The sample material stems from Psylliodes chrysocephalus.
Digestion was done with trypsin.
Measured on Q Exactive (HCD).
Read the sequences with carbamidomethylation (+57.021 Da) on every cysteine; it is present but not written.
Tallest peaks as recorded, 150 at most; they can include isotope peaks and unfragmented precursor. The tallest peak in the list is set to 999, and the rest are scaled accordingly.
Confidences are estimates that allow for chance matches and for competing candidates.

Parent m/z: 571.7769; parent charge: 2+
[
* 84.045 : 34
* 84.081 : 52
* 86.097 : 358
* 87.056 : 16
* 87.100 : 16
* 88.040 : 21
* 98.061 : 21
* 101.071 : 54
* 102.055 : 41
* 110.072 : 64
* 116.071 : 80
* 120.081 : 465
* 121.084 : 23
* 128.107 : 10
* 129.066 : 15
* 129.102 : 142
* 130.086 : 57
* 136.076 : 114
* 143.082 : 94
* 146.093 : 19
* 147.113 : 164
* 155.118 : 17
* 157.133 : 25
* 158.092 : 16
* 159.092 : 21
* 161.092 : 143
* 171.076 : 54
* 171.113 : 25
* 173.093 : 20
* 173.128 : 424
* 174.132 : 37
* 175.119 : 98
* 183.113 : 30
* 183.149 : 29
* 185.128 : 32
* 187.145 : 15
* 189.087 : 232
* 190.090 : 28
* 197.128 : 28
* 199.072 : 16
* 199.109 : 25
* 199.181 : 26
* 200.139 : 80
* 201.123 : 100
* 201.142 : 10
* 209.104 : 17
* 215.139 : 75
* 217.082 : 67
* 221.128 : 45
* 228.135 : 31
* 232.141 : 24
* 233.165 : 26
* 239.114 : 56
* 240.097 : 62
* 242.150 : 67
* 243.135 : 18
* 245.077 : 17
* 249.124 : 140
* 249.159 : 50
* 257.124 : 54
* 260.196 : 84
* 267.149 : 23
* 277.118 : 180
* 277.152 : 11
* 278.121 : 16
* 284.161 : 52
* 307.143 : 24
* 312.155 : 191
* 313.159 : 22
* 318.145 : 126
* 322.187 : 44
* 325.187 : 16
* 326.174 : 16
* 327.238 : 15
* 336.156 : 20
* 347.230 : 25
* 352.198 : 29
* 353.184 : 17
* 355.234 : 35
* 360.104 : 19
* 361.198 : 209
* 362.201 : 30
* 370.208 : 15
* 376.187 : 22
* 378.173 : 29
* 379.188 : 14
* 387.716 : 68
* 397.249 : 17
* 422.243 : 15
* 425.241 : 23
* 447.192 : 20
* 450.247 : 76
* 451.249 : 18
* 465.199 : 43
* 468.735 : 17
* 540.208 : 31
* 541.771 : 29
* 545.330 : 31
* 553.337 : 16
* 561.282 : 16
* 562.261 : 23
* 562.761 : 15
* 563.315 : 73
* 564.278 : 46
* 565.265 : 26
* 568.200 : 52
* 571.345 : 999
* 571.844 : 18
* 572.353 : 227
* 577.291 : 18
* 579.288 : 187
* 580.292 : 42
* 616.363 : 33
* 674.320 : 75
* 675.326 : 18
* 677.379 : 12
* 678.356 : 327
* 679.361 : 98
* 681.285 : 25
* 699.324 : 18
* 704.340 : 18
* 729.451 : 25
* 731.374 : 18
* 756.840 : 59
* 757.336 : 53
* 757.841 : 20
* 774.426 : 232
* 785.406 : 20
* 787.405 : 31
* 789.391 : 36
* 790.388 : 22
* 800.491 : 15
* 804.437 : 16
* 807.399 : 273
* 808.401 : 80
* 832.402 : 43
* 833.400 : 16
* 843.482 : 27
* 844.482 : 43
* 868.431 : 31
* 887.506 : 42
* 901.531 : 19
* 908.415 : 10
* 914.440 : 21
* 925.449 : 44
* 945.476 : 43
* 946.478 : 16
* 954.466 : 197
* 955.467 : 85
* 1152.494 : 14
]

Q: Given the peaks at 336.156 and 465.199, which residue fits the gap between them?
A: Gap: 129.043 | Match: glutamate (E) | Residue mass: 129.043

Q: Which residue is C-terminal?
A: Arginine (R).

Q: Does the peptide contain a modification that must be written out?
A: No, there is none to report.

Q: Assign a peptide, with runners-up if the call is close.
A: STFEVEQFR (near certain)

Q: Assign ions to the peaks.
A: y1 at 175.119, y2 at 322.187, y3 at 450.247, y4 at 579.288, y5 at 678.356, y6 at 807.399, y7 at 954.466, b2 at 189.087, b3 at 336.156, b4 at 465.199, y1-NH3 at 158.092, y4-H2O at 561.282, y4-NH3 at 562.261, y6-H2O at 789.391, y7-H2O 2+ at 468.735, b2-H2O at 171.076, b3-H2O at 318.145, b4-H2O at 447.192, a2 at 161.092, internal FEV at 376.187, immonium E-H2O at 84.045, immonium Q at 101.071, immonium E at 102.055, immonium F at 120.081, immonium F M+1 at 121.084, b2 M+1 at 190.090, y3 M+1 at 451.249, y4 M+1 at 580.292, y5 M+1 at 679.361, y6-H2O M+1 at 790.388, y6 M+1 at 808.401, y7 M+1 at 955.467
Probable co-eluting peptide: EITALAPSTIK, charge 2, m/z 572.34; its peaks: y1 at 147.113, b2 at 243.135, y2 at 260.196, y5 at 545.330, y6 at 616.363, y7 at 729.451, y8 at 800.491, y9 at 901.531